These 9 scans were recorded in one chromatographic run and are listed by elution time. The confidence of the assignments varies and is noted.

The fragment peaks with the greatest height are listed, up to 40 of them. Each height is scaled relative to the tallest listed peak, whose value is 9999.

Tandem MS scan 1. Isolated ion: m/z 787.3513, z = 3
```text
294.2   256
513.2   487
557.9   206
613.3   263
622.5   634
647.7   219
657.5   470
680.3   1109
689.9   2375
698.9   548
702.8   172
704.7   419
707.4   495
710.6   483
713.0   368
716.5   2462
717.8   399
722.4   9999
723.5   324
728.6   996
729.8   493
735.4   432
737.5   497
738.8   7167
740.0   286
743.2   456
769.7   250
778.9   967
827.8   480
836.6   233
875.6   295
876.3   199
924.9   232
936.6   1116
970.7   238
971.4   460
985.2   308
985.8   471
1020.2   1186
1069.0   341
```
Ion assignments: no assignments
Ranking: no peptide assigned

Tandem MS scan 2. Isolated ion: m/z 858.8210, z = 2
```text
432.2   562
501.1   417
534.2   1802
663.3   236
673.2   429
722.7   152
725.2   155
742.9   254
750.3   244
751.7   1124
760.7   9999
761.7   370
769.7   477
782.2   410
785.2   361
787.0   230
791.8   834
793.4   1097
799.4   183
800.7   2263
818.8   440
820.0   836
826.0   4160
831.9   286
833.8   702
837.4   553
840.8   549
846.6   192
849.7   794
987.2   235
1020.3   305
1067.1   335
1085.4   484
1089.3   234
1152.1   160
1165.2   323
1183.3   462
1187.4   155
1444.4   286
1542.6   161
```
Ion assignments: 432.2: b2, 501.1: b3-98, 534.2: y4, 663.3: y5, 750.3: y6, 782.2: b6-98, 837.4: y7, 849.7: precursor-18^2+, 987.2: y8-17, 1020.3: y10-98, 1085.4: b9-98, 1165.2: b9-18, 1183.3: b9, 1187.4: y11-98, 1444.4: b12-98, 1542.6: b12
Ranking:
1. [TMT6plex]-SDS[Phospho]GGS[Phospho]SSEPFDR (85%)
2. [TMT6plex]-SDS[Phospho]GGSS[Phospho]SEPFDR (5%)

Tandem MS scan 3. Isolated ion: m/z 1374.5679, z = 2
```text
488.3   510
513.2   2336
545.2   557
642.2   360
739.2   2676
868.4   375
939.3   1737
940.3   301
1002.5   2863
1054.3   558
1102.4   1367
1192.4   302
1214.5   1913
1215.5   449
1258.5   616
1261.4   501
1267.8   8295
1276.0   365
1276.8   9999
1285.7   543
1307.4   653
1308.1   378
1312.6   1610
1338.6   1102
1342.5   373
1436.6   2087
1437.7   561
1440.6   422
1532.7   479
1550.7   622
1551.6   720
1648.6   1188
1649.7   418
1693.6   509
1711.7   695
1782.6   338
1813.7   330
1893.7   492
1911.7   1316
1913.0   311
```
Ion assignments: 488.3: b2, 513.2: y5, 545.2: b3, 739.2: y7 or b5, 868.4: y8, 939.3: y9, 940.3: y9 M+1, 1002.5: b8-98, 1054.3: y10, 1102.4: y21^2+, 1214.5: b10-98, 1215.5: b10-98 M+1, 1312.6: b10, 1338.6: y14-98, 1342.5: b12-98, 1436.6: y14, 1437.7: y14 M+1, 1440.6: b12, 1550.7: y16-98, 1551.6: y15, 1648.6: y16, 1649.7: y16 M+1, 1711.7: b15-98, 1782.6: b16-98, 1911.7: y19-98 or b17-98
Ranking:
1. [TMT6plex]-EEGPPPPS[Phospho]PDGASS[Phospho]DAEPEPPSGR (65%)
2. [TMT6plex]-EEGPPPPS[Phospho]PDGAS[Phospho]SDAEPEPPSGR (35%)

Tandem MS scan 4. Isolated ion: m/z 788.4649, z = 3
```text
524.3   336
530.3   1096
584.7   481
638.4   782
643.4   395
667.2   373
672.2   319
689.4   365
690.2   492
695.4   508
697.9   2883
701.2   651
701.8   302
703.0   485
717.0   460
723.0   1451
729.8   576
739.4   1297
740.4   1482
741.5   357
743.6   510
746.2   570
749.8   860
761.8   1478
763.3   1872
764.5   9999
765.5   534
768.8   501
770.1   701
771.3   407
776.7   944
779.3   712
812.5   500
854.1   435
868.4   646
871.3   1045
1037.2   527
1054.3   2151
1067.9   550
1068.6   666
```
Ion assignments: 530.3: y3, 643.4: y4, 697.9: y9^2+, 740.4: y5, 741.5: y5 M+1, 763.3: b8-98^2+, 868.4: b10-98^2+, 871.3: b4-98
Ranking:
1. [TMT6plex]-TNK[TMT6plex]S[Phospho]PEAK[TMT6plex]PLPGK[TMT6plex] (75%)
2. [TMT6plex]-T[Phospho]NK[TMT6plex]SPEAK[TMT6plex]PLPGK[TMT6plex] (15%)

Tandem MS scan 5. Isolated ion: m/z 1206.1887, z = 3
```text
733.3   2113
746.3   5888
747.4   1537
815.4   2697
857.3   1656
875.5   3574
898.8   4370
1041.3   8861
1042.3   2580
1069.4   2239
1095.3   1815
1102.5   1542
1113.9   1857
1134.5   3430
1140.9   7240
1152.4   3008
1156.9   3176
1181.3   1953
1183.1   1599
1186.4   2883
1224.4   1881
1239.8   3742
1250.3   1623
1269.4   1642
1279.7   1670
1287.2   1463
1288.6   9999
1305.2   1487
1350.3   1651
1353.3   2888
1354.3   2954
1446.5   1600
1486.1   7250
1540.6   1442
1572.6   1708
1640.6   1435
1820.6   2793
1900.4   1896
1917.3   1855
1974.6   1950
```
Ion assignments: 733.3: y4, 815.4: y13^2+, 898.8: y14^2+, 1041.3: b7, 1042.3: b7 M+1, 1239.8: y20^2+, 1288.6: y21^2+, 1353.3: y22^2+ or y23-98^2+, 1572.6: y26^2+ or b27-98^2+, 1820.6: b14
Ranking:
1. [TMT6plex]-ENPDQVEPEDGS[Phospho]DVS[Phospho]PGPNSEDSIEEVK[TMT6plex] (45%)
2. [TMT6plex]-ENPDQVEPEDGSDVS[Phospho]PGPNSEDS[Phospho]IEEVK[TMT6plex] (10%)
3. [TMT6plex]-ENPDQVEPEDGS[Phospho]DVSPGPNSEDS[Phospho]IEEVK[TMT6plex] (10%)
4. other (35%)

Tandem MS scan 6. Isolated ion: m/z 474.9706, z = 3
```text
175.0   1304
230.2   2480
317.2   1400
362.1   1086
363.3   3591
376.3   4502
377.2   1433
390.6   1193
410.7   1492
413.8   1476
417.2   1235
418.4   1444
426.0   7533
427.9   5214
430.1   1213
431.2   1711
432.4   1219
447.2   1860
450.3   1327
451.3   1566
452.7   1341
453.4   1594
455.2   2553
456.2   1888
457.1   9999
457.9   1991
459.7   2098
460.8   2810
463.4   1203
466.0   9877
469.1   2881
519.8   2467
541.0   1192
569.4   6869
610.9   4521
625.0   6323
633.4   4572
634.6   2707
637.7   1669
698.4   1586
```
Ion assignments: 175.0: y1, 363.3: y6^2+, 427.9: y7^2+ or b5^2+, 455.2: y4-17, 469.1: precursor-18^3+, 519.8: b7^2+, 541.0: y9^2+, 569.4: b3 or y5, 625.0: b9^2+, 698.4: b4
Ranking:
1. [TMT6plex]-LLLERPSPIR (90%)

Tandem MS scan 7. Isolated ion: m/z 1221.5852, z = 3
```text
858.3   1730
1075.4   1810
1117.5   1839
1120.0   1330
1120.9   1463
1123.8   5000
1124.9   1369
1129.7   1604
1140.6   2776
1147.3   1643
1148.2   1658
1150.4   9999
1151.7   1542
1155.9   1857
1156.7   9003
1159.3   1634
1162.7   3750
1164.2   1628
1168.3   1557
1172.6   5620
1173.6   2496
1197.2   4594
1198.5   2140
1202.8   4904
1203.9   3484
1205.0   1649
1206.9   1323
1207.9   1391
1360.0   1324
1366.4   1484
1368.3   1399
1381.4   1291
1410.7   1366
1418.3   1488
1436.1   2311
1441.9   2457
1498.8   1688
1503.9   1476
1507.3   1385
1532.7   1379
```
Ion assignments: no assignments
Ranking: no peptide assigned

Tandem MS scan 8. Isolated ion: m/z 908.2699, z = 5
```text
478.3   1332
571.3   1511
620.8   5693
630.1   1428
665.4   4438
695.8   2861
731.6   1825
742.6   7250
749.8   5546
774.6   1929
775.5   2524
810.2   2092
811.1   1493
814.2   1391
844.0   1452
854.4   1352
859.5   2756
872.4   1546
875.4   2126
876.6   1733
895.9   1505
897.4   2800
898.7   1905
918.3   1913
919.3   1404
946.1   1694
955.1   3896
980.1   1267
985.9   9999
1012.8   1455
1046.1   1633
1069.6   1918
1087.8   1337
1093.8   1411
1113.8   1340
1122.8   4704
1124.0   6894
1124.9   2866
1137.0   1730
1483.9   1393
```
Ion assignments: no assignments
Ranking: unassigned

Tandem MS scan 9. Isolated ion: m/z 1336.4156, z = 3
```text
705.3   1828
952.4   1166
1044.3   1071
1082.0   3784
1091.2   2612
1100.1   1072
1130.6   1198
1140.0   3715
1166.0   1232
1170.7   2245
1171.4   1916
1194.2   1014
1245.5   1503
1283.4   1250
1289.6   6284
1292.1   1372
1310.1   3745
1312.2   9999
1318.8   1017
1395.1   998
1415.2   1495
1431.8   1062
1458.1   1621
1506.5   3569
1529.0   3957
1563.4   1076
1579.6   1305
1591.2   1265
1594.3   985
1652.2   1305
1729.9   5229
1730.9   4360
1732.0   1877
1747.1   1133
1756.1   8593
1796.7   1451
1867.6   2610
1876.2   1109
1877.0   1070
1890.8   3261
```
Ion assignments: 705.3: y4, 1044.3: y14^2+, 1130.6: y16^2+ or b15-18^2+, 1140.0: b15^2+, 1170.7: y26^3+, 1318.8: b8, 1395.1: y21^2+, 1594.3: b23^2+, 1652.2: b24^2+, 1729.9: y13, 1730.9: y13 M+1
Ranking:
1. [TMT6plex]-TS[Phospho]PK[TMT6plex]PAVVETVTTAK[TMT6plex]PQQIQALMDEVTK[TMT6plex] (75%)
2. other (25%)

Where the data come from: Taxon: Homo sapiens. The study examines how short (3 h) amino acid withdrawal remodels the phosphoproteome of cytosolic and nuclear fractions of HEK293T cells. Fractionated samples from fed and starved cells were combined by TMT labelling, enriched for phosphopeptides and split into high-pH fractions. Sample details: strain: HEK293T; material: cells; extract: phosphopeptide enrichment (Fe-NTA); fraction: 1. Protease used: trypsin. Note that the data were acquired on Orbitrap Fusion Lumos with CID fragmentation. Fragments were measured at unit resolution, so match them within 0.5 m/z.